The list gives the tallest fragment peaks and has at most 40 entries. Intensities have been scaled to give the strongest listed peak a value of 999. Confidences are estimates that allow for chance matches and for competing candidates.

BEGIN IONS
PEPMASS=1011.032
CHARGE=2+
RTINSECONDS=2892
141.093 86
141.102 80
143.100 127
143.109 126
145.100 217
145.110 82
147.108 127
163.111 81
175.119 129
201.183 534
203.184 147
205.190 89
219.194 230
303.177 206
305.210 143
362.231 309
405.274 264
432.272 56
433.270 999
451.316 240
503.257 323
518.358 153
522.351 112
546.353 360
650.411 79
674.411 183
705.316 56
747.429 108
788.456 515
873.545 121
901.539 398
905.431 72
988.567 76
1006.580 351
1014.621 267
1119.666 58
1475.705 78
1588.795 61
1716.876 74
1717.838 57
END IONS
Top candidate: (+304.21)-QISNLQQSISDAEQR (99%)
PTMs: an iTRAQ 8-plex tag on the N-terminus | Calculated monoisotopic mass: 2020.0492 Da | Bonds covered: 9 of 14 | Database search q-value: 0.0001 | Source protein: Keratin, type II cytoskeletal 1 (KRT1, P04264) | Position in protein: 418-432
Peak assignments:
  433.270 b1
  546.353 b2
  503.257 y4
  405.274 a1
  303.177 y2
  518.358 a2
  305.210 tag ion
  175.119 y1
  747.429 b4
  1475.705 y13
  988.567 b6
  905.431 y8
  1588.795 y14
  705.316 y6
Looks chimeric with: (+304.21)-GALQNIIPASTGAAK(+304.21) [z=2] - y1 451.316, y2 522.351, y4 650.411, b4 674.411, b5 788.456, b6 901.539, y8 1006.580, b7 1014.621, y9 1119.666

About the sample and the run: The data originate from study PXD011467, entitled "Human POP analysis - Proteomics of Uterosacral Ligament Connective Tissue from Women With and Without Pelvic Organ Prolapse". Organism of origin: Homo sapiens. Conditions of this sample: material: uterosacral ligament connective tissue. Digest: trypsin. Which instrument? Q Exactive.